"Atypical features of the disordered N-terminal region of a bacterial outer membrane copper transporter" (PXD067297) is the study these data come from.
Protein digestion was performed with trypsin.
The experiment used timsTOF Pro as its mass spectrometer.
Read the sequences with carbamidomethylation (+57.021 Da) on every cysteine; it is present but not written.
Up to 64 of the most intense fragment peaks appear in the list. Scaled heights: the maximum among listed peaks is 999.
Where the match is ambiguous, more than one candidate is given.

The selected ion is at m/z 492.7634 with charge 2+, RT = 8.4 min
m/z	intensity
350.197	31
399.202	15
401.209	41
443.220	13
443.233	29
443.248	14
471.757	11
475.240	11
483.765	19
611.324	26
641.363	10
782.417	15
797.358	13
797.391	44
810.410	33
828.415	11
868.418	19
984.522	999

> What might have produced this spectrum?
VADAARPER
Confidence in the match: 99%
Not ruled out: nothing close

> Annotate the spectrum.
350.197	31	y6^2
399.202	15	y7-NH3^2
401.209	41	y3
443.220	13	none
443.233	29	y8^2
443.248	14	none
471.757	11	none
475.240	11	none
483.765	19	parent-H2O^2
611.324	26	y5-NH3
641.363	10	none
782.417	15	a8
797.358	13	none
797.391	44	y7-NH3
810.410	33	b8
828.415	11	none
868.418	19	y8-NH3
984.522	999	parent

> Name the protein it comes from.
Repair PSII family protein (CCNA_03569, A0A0H3CDQ0), residues 220 to 228.

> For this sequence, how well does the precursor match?
Since the calculated m/z is 492.7647, the error works out to -2.6 ppm.

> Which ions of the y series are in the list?
y3, y6 and y8.

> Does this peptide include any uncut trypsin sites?
Zero missed sites.